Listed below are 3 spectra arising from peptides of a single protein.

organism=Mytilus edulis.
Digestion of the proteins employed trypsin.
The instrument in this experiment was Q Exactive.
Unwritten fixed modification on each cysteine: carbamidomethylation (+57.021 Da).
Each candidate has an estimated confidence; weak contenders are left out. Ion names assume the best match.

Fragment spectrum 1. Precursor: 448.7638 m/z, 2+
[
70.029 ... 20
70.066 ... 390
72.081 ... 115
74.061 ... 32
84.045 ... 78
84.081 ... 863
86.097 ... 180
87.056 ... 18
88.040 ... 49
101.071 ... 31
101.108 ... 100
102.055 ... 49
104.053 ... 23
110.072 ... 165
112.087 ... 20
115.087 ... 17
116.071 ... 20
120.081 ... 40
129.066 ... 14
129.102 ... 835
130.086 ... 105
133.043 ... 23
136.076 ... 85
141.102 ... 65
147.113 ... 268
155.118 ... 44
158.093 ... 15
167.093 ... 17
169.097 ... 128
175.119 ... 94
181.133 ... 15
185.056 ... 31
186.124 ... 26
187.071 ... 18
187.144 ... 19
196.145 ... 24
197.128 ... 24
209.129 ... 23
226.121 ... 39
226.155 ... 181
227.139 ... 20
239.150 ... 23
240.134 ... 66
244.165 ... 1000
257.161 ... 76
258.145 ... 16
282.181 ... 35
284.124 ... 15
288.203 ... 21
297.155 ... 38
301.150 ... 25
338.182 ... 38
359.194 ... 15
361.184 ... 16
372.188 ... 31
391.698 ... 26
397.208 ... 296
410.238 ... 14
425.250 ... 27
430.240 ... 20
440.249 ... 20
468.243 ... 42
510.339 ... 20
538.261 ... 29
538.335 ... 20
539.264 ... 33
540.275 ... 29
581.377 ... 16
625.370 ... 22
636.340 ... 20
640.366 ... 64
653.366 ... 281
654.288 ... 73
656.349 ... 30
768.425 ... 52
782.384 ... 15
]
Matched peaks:
  147.113 y1
  244.165 y2
  359.194 y3
  640.366 y6
  768.425 y8
  186.124 b2
  257.161 b3
  425.250 b5
  538.335 b6
  653.366 b7
  129.102 y1-H2O
  130.086 y1-NH3
  226.155 y2-H2O
  227.139 y2-NH3
  169.097 b2-NH3
  239.150 b3-H2O
  240.134 b3-NH3
  636.340 b7-NH3
  101.108 a1
  510.339 a6
  625.370 a7
  440.249 precursor-NH3 2+
  101.071 int. GA-CO
  129.066 int. GA
  226.121 int. GAP
  282.181 int. PAI
  297.155 int. GAPA
  397.208 int. PAID
  70.066 P immonium
  84.081 K-NH3 immonium
  86.097 L/I immonium
  88.040 D immonium
ID: KGAPAIDPK [99%]

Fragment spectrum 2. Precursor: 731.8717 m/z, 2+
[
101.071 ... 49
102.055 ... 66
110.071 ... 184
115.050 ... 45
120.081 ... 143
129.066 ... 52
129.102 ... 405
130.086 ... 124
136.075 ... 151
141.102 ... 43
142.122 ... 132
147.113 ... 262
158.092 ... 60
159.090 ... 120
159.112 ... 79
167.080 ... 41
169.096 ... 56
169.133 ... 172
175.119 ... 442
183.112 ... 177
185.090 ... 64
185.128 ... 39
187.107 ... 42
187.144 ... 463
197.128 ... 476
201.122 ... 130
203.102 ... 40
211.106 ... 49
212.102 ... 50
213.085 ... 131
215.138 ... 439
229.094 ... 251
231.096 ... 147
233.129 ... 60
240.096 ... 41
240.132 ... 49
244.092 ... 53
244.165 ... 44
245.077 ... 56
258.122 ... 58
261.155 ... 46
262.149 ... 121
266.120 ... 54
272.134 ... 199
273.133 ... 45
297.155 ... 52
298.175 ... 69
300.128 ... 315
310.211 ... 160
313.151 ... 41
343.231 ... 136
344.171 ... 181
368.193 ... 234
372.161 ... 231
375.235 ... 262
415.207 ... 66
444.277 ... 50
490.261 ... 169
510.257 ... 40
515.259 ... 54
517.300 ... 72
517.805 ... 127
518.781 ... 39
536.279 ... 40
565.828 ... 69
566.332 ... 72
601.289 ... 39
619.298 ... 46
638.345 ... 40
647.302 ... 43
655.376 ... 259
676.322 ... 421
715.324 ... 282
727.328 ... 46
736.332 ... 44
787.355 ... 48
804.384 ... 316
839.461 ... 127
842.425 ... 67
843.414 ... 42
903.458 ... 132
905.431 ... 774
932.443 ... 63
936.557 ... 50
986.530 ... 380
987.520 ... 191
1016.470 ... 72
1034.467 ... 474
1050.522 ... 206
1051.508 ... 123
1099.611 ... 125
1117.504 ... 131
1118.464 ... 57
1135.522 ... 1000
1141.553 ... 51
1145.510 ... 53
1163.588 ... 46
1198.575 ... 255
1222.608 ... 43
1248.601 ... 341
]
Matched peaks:
  175.119 y1
  262.149 y2
  375.235 y3
  490.261 y4
  619.298 y5
  676.322 y6
  804.384 y7
  905.431 y8
  1034.467 y9
  1135.522 y10
  1248.601 y11
  215.138 b2
  158.092 y1-NH3
  601.289 y5-H2O
  787.355 y7-NH3
  1016.470 y9-H2O
  1117.504 y10-H2O
  197.128 b2-H2O
  310.211 b3-H2O
  187.144 a2
  183.112 int. IS-H2O
  201.122 int. IS
  203.102 int. TE-CO
  213.085 int. TE-H2O
  231.096 int. TE
  245.077 int. ED
  101.071 Q immonium
  102.055 E immonium
ID: LTITETQGEDISR [99%]

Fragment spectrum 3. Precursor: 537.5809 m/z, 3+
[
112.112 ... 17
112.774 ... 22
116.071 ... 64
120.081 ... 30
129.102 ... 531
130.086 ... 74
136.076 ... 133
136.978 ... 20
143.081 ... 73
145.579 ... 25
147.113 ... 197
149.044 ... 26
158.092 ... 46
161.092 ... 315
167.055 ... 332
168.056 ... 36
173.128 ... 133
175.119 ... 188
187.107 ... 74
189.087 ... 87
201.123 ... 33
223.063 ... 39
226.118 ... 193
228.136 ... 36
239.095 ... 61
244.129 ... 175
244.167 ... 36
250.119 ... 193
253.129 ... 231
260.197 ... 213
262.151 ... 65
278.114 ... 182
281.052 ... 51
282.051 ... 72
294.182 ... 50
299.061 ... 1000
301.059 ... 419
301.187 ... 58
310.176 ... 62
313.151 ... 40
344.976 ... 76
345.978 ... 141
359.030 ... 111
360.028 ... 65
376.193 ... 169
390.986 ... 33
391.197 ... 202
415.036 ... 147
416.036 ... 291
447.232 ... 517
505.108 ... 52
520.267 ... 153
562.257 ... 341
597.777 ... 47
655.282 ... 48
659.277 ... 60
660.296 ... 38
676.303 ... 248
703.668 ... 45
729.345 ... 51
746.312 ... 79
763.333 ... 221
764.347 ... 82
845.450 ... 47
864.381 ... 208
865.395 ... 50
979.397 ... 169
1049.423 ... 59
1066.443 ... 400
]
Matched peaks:
  175.119 y1
  262.151 y2
  376.193 y3
  447.232 y4
  562.257 y5
  676.303 y6
  763.333 y7
  864.381 y8
  979.397 y9
  1066.443 y10
  597.777 y11 2+
  655.282 y12 2+
  189.087 b2
  158.092 y1-NH3
  659.277 y6-NH3
  746.312 y7-NH3
  1049.423 y10-NH3
  729.345 b7-H2O
  161.092 a2
ID: TSIDKSDTSNDANSR [99%]

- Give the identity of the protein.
  DNAI1 (MEDL_55957, A0A8S3UJ48).

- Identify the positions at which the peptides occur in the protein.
  LTITETQGEDISR (278-290), TSIDKSDTSNDANSR (584-598), KGAPAIDPK (696-704).

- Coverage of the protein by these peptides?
  A total of 37 of 731 residues (5%).